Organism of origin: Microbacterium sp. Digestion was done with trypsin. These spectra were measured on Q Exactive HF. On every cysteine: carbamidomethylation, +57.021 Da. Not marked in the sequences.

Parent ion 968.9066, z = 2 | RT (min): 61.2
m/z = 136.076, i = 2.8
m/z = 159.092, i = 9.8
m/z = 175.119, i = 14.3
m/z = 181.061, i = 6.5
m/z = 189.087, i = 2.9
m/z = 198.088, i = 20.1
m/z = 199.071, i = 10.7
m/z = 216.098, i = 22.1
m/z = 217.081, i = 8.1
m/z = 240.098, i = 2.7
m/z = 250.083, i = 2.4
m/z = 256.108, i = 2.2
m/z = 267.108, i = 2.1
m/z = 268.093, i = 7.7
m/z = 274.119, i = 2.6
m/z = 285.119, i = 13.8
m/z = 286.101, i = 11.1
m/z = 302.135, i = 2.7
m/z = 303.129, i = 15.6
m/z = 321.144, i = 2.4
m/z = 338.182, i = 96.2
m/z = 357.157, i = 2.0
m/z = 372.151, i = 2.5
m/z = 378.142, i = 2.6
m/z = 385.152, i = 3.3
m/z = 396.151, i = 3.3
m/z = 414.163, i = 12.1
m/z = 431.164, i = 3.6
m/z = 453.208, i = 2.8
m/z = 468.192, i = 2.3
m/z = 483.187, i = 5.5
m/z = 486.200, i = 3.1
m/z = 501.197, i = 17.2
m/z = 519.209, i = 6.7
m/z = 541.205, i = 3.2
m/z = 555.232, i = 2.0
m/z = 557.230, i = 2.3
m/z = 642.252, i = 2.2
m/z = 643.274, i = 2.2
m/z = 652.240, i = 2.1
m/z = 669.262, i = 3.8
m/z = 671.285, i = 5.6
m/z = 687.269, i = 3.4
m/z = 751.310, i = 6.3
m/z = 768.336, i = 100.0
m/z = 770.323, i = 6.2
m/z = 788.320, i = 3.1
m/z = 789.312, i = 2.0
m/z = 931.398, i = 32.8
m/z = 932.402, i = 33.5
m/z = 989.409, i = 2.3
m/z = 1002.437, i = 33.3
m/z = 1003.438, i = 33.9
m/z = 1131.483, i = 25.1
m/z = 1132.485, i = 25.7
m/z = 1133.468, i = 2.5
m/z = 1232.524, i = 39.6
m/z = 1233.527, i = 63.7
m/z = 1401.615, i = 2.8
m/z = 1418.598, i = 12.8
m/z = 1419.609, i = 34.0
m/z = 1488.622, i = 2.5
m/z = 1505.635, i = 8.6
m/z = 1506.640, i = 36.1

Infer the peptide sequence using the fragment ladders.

Converting the precursor at m/z 968.9066 (2+) to neutral mass gives 1935.799 Da.

From a start of water plus a proton (19.018), the y ions read from the C-terminal end:
y1 175.119: +156.101 = R
y2 338.182: +163.063 = Y
y3 453.208: +115.026 = D
y5 671.285: +218.077 = perhaps A + M(+15.99), or M + S (order unknown)
y6 768.336: +97.051 = P
y7 931.398: +163.062 = Y
y8 1002.437: +71.039 = A
y9 1131.483: +129.046 = E
y10 1232.524: +101.041 = T
y11 1418.598: +186.074 = W
y12 1505.635: +87.037 = S
Taking the last y ion from MH+ leaves 431.17 = residues left unassigned

The b series is read from the N-terminus and starts from a proton (1.007):
b2 217.081: +216.074 = perhaps D + T, or E + S (order unknown)
b(n) 519.209: +302.128 = residues left unassigned

b 217.081 plus y 1505.635 differs from the neutral mass plus two protons by 215.10 = perhaps N + T, or Q + S (order unknown)

That gives {216.074}{215.10}SWTEAYP{218.077}DYR; these steps do not settle the rest.

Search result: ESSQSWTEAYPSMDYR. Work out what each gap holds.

216.074 Da is ES, whose residues add up to 216.075.
215.10 Da is SQ, whose residues add up to 215.091.
218.077 Da is SM, whose residues add up to 218.073.
Its calculated mass is 1935.795 Da, and the precursor gives 1935.799.

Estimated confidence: confident, 99%
Peak identities:
136.076 → imm(Y)
159.092 → imm(W)
175.119 → y1
189.087 → a2
198.088 → int(SQ-H2O)
199.071 → b2-H2O
216.098 → int(SQ)
217.081 → b2
256.108 → int(SW-H2O)
274.119 → int(SW)
285.119 → int(SSQ-H2O)
286.101 → b3-H2O
302.135 → int(TEA)
303.129 → int(SSQ)
338.182 → y2
414.163 → b4-H2O
453.208 → y3
501.197 → b5-H2O
519.209 → b5
557.230 → y9-H2O^2+
671.285 → y5
687.269 → b6-H2O
751.310 → y6-NH3
768.336 → y6
788.320 → b7-H2O
789.312 → b7-NH3
931.398 → y7
932.402 → y7 isotope
1002.437 → y8
1003.438 → y8 isotope
1131.483 → y9
1132.485 → y9 isotope
1232.524 → y10
1418.598 → y11
1488.622 → y12-NH3
1505.635 → y12